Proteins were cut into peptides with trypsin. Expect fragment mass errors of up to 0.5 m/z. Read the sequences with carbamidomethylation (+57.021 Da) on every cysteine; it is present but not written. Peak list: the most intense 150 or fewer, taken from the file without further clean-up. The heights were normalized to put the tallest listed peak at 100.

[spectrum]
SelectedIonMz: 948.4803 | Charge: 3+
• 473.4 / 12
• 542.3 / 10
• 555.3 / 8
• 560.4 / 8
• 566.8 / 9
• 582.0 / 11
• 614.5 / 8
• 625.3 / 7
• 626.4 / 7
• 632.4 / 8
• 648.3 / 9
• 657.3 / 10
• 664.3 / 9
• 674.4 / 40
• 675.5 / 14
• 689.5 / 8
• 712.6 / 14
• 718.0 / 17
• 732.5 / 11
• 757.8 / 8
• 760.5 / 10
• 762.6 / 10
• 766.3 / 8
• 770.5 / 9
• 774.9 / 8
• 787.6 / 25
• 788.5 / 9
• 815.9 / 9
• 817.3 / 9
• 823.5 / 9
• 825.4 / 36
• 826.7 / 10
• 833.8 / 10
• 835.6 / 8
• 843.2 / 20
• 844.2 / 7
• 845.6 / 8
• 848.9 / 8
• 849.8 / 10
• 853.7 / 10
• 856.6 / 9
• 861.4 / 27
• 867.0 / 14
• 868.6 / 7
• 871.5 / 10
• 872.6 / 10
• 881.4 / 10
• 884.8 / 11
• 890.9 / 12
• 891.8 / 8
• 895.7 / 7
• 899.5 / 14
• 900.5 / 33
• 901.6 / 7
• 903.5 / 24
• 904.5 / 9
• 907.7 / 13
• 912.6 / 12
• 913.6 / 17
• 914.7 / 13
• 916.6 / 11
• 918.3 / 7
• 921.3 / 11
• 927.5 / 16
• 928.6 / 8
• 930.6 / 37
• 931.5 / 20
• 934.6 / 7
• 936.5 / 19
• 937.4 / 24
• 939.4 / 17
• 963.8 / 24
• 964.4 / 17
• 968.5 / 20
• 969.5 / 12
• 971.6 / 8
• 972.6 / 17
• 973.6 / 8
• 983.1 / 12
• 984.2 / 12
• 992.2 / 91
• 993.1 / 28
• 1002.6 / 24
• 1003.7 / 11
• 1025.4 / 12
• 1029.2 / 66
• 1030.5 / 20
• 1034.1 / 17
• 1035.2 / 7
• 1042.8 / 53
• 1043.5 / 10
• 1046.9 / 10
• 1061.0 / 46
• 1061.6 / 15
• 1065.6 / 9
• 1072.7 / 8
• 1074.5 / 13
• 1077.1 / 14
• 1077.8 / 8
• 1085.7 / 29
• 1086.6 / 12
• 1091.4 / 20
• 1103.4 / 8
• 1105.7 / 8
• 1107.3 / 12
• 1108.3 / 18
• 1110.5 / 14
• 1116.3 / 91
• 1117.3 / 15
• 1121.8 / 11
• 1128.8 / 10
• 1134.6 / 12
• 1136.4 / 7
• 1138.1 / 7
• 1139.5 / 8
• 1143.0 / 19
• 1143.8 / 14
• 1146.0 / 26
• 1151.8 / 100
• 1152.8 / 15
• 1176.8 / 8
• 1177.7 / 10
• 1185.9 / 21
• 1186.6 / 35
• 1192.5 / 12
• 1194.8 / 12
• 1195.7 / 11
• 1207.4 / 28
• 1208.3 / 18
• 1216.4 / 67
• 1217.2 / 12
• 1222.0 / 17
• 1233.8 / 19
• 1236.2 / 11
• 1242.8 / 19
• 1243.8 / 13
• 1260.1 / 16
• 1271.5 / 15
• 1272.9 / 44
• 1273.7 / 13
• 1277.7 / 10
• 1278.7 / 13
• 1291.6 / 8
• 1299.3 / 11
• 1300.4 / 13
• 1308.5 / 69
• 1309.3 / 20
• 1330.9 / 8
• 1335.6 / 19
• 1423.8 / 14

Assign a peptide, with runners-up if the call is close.
VEALEAFTGFETNNKYEILNSLGQR
ID confidence: 99%

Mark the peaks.
y4	473.4
b5	542.3
y5	560.4
b12++	648.3
y6	674.4
y6 isotope	675.5
y12++	718.0
b7	760.5
y13++	774.9
y7	787.6
y7 isotope	788.5
y14++	825.4
b15++	826.7
y22+++	848.9
b8	861.4
y8	900.5
y8 isotope	901.6
b9	918.3
b17++	972.6
y17++	992.2
b18++	1029.2
y18++	1042.8
b10	1065.6
b19++	1085.7
y19++	1116.3
y20++	1151.8
y10	1192.5
y21++	1216.4
b22++	1242.8
y22++	1272.9
y23++	1308.5

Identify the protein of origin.
Myosin motor domain-containing protein (A0A8W8J2Y8), residues 1318 to 1342; it is shared, with other genes numbering 8.

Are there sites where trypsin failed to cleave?
1 in total, after K15.

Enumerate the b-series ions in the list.
b5, b7, b8, b9, b10, b12, b15, b17, b18, b19 and b22.

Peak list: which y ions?
y4, y5, y6, y7, y8, y10, y12, y13, y14, y17, y18, y19, y20, y21, y22 and y23.